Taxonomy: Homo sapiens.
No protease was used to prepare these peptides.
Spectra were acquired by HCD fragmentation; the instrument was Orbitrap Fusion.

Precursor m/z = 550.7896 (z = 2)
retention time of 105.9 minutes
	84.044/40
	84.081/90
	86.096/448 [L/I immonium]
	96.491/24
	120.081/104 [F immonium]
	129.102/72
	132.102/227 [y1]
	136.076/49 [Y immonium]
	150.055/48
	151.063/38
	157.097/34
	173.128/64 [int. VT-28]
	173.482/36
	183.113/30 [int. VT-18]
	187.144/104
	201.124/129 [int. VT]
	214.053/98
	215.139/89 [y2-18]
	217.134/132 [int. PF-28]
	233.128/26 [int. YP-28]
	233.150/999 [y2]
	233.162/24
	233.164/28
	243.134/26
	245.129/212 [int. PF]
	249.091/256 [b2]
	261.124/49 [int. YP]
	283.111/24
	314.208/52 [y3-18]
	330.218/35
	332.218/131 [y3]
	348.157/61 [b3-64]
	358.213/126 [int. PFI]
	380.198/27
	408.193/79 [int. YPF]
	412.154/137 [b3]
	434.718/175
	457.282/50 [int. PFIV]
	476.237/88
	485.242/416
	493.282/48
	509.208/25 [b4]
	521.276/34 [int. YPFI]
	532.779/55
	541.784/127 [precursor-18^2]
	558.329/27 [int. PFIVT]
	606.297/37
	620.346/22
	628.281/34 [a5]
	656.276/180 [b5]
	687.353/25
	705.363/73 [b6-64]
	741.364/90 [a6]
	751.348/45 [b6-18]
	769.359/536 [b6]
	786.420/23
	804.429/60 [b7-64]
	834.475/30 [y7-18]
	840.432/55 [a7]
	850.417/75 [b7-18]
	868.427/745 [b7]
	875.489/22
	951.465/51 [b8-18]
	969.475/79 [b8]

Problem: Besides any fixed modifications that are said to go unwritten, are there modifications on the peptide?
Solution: Yes. Modification list: oxidation on M2.

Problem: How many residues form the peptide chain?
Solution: It contains 9 residues.

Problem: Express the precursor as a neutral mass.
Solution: The calculation (m/z − 1.00728) × 2 returns 1099.565 Da.

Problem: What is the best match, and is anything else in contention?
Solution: TM(+15.99)YPFIVTL
Estimated confidence: firm

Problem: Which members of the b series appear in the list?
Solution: b2, b3, b4, b5, b6, b7 and b8.

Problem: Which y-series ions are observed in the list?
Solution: y1, y2 and y3.

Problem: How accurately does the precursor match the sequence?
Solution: Taking 550.7885 as the calculated m/z, the error equals +2.1 ppm.